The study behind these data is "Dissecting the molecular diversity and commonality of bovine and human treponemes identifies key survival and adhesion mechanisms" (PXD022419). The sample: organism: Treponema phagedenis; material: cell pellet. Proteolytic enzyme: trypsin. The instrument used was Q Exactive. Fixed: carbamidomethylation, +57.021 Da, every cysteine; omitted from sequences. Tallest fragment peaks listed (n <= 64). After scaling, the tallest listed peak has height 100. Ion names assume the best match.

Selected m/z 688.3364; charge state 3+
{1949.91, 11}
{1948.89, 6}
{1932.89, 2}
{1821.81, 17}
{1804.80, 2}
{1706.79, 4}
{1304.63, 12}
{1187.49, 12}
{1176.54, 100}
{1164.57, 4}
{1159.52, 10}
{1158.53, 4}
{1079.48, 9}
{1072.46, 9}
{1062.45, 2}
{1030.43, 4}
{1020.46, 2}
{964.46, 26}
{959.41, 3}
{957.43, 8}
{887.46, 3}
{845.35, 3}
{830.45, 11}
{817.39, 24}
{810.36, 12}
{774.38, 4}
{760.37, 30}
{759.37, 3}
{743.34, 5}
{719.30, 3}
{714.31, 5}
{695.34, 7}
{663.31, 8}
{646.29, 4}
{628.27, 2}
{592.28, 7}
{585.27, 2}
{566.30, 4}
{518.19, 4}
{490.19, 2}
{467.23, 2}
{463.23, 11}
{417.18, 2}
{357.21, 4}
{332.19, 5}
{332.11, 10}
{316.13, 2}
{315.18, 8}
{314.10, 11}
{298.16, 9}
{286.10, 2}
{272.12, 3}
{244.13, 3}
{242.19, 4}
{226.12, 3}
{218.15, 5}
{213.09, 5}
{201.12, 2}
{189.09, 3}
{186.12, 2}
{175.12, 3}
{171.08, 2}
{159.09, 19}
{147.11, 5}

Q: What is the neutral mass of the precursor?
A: Mass (neutral) 2061.987 Da, computed as (m/z − 1.00728) × 3.

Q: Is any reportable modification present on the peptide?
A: No, none to report.

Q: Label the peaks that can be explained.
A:
147.11,y1
218.15,y2
332.19,y3
463.23,y4
592.28,y5
663.31,y6
760.37,y7
817.39,y8
964.46,y9
1079.48,y10
1176.54,y11
1304.63,y12
1706.79,y15
1821.81,y16
1949.91,y17
242.19,b2
357.21,b3
759.37,b6
887.46,b7
201.12,y2-NH3
646.29,y6-NH3
743.34,y7-NH3
1062.45,y10-NH3
1158.53,y11-H2O
1159.52,y11-NH3
1804.80,y16-NH3
1932.89,y17-NH3
213.09,int PD
226.12,int GPA
244.13,int KD
314.10,int DSE-H2O
315.18,int WK
316.13,int EW
332.11,int DSE
417.18,int PDFG
518.19,int DSEW
585.27,int PDFGPA
159.09,immonium W

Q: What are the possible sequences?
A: IKDSEWKPDFGPAEMNAK
Confidence in the match: 0.99

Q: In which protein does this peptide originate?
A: glutamate formimidoyltransferase (ftcD, A0A0B7GVZ6, Treponema phagedenis), residues 151 to 168.

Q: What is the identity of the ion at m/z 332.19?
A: It is y3 at m/z 332.19: the last 3 residues (NAK), charge 1+.

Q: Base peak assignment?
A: m/z 1176.54 is labelled y11, which refers to the last 11 residues (PDFGPAEMNAK), charge 1+.